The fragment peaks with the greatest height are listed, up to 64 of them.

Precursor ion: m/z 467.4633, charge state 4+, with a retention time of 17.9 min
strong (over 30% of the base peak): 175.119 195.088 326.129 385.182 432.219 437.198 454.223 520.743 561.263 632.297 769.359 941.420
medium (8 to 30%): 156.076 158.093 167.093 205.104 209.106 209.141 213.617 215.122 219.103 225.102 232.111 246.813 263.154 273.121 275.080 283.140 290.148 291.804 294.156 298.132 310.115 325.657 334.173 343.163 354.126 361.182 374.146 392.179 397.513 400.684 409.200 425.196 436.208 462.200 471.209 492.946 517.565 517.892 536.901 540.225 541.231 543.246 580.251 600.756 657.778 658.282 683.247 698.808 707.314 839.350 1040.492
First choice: KMGHVNC[Carbamidomethyl]VGDHAEAADR
Confidence: 0.99
Theoretical neutral mass: 1865.8261 Da; Mass error: -1.1 ppm; Taxon: Cupriavidus metallidurans; Observed mass: 1865.824 Da; Residues whose order the peaks leave open: M2-G3, G9-D10
Peak assignments: y1-NH3+ (158.093), int(GH-CO) (167.093), y1+ (175.119), int(GH) (195.088), int(HA) (209.106), b4-NH3++ (219.103), y2-NH3+ (273.121), int(NC[Carbamidomethyl]) (275.080), y2+ (290.148), int(GHV) (294.156), int(GDH) (310.115), b6-NH3++ (325.657), int(MGH) (326.129), b6++ (334.173), int(AEAA) (343.163), y3+ (361.182), y7++ (385.182), int(MGHV) (425.196), y4+ (432.219), b4-H2O+ (436.208), b4-NH3+ (437.198), b4+ (454.223), y9-H2O++ (462.200), y9++ (471.209), y14+++ (517.565), y10++ (520.743), b10-NH3++ (541.231), y5-H2O+ (543.246), y5+ (561.263), y16+++ (580.251), y11++ (600.756), y6+ (632.297), y12++ (657.778), y12++ iso1 (658.282), y13-NH3++ (698.808), y13++ (707.314), y7+ (769.359), y9+ (941.420)

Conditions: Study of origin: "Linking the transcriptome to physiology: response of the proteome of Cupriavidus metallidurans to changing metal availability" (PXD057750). The biological source of the sample is Cupriavidus metallidurans CH34. Sample details: medium: Tris-buffered mineral salt medium with sodium gluconate. Proteolysis: trypsin. Instrument and fragmentation method: Orbitrap Exploris 480, HCD.